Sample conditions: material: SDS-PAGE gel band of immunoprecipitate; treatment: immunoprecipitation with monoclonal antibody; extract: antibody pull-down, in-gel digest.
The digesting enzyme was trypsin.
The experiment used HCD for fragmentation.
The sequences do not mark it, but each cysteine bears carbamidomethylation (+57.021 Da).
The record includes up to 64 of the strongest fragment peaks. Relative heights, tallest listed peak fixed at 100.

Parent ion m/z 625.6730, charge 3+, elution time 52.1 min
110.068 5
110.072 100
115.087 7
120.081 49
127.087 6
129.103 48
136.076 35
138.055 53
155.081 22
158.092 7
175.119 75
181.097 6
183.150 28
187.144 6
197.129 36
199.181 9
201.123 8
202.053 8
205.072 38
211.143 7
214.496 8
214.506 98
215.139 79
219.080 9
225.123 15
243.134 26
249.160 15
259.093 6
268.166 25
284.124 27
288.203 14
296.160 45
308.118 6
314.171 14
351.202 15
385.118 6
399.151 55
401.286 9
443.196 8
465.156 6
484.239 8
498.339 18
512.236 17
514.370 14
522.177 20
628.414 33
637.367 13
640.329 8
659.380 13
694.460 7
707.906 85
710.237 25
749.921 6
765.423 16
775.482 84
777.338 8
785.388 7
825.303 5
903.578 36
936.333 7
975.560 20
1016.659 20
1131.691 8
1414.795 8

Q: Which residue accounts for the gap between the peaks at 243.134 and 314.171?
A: Spacing 71.037 -> alanine (A), residue mass 71.037.

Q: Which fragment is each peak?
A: imm. F (120.08) | internal-PG-CO (127.09) | internal-PG (155.08) | y1-NH3 (158.09) | y1 (175.12) | a2 (215.14) | internal-AM(+15.99) (219.08) | b2-H2O (225.12) | b2 (243.13) | internal-PGE (284.12) | y2 (288.20) | b3-H2O (296.16) | b3 (314.17) | internal-PGED (399.15) | y3 (401.29) | b4-H2O (443.20) | internal-PGEDL (512.24) | y4 (514.37) | y5 (628.41) | internal-PGEDLK (640.33) | y11++ (659.38) | y12++ (707.91) | y6 (775.48) | y7 (903.58) | y8 (1016.66) | y9 (1131.69) | y12 (1414.80)

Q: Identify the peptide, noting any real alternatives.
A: ELAM(+15.99)PGEDLKFNLILR, probability 99%

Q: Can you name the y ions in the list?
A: y1, y2, y3, y4, y5, y6, y7, y8, y9, y11 and y12.

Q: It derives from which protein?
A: Elongation factor Tu, mitochondrial (TUFM, P49411, Homo sapiens), residues 399 to 414.

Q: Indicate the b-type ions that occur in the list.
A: b2 and b3.

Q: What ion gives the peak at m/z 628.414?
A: For m/z 628.414, the assignment is y5: the last 5 residues (NLILR), charge 1+.